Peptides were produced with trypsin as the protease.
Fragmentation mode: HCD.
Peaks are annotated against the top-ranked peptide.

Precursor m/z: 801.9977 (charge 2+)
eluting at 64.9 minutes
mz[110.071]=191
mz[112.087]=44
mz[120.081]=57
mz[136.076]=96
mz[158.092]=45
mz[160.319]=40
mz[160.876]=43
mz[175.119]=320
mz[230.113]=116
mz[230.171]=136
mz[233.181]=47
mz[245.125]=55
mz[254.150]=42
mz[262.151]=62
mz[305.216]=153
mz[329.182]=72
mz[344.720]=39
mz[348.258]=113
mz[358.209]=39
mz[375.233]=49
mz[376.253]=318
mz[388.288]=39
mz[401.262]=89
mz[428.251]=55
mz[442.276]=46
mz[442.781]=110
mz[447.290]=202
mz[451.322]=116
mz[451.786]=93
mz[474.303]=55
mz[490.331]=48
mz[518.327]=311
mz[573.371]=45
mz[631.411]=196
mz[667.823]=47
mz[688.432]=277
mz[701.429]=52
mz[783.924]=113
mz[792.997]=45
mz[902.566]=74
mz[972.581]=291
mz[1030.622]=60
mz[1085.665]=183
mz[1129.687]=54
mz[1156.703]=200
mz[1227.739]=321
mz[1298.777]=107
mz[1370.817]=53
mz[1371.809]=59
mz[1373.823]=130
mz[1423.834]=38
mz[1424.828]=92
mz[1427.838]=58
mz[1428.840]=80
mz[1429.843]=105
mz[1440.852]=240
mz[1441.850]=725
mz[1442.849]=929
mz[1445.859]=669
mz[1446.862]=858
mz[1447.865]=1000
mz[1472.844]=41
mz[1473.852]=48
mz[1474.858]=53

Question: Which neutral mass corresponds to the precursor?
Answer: 1601.981 Da, which is the difference m/z − 1.00728 multiplied by 2.

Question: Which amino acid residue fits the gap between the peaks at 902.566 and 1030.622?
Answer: Here the gap is 128.056, a match for glutamine (Q) with its residue mass of 128.059.

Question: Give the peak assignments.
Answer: y1 +R (175.12) | y2 +S (262.15) | y3 +I (375.23) | y4 +V (474.30) | y5 +V (573.37) | y6 +Q (701.43) | y9 +GIT (972.58) | y10 +I (1085.67) | y11 +A (1156.70) | y12 +A (1227.74) | b1 +[+304.2071]-A (376.25) | b2 +A (447.29) | b3 +A (518.33) | b4 +I (631.41) | b5 +G (688.43) | b7 +IT (902.57) | b8 +Q (1030.62) | b9 +V (1129.69) | y1-NH3 (158.09) | y2-NH3 (245.13) | y3-NH3 (358.21) | a1 (348.26) | a3 (490.33) | p-H2O²⁺ (793.00) | int TQV (329.18) | int TQVV (428.25) | immonium R-NH3 (112.09) | whole tag (305.22)

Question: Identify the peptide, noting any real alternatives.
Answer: [+304.2071]-AAAIGITQVVISR (prob. 99%)

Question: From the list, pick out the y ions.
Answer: y1, y2, y3, y4, y5, y6, y9, y10, y11 and y12.

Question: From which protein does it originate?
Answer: Sideroflexin-2 (SFXN2, Q96NB2), residues 220 to 232.

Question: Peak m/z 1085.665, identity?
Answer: It is y10 at m/z 1085.665: the last 10 residues (IGITQVVISR), charge 1+.

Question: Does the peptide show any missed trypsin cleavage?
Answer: No missed cleavages.